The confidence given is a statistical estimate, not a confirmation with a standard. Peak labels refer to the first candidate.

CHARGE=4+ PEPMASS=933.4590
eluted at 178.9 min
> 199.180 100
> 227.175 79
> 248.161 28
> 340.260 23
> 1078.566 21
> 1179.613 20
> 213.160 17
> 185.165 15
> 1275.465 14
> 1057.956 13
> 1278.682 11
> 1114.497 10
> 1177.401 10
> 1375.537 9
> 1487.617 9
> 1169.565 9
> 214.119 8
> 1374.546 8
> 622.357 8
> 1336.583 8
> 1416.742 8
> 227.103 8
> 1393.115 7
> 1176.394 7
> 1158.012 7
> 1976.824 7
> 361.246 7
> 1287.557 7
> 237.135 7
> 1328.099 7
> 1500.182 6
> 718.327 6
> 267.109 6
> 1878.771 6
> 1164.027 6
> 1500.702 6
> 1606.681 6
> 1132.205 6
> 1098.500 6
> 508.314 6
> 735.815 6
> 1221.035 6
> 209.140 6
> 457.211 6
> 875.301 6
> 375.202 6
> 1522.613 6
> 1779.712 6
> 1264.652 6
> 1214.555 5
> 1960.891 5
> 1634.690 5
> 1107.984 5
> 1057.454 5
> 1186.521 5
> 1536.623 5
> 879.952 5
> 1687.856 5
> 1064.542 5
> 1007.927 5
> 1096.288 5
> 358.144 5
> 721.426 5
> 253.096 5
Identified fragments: y_2 +TK at 248.161, y_3 +I at 361.246, y_4 +F at 508.314, y_5 +N at 622.357, y_6 +V at 721.426, y_9 +PEM at 1078.566, y_10 +T at 1179.613, y_11 +V at 1278.682, b_2 +LI at 227.175, b_3 +I at 340.260, a_2 at 199.180, int(IV-CO) at 185.165, int(HV-CO) at 209.140, int(IV) at 213.160, int(VN) at 214.119, int(PE) at 227.103, int(HV) at 237.135, int(EH) at 267.109, int(PEM) at 358.144, int(NFI) at 375.202, int(PEMV) at 457.211, int(PEMVNF) at 718.327
Best hit: LIIVVDDEDREDEGDFIAAAEHVTPEMVNFITK, 90%
Modifications: none; Calculated monoisotopic mass: 3729.8084 Da; Explained intensity: 58%; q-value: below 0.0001; Protein: Riboflavin biosynthesis protein RibBA (ribBA, Q8KC35); Position in protein: 22-54; Taxon: Chlorobaculum tepidum; Measured neutral mass: 3729.807 Da; Residues the ladder does not order: V4-H22, P25-M27, T32-K33

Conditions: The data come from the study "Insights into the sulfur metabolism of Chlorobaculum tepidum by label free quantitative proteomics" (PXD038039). The specimen is from Chlorobaculum tepidum TLS. Digestion: trypsin. The data were collected using HCD fragmentation.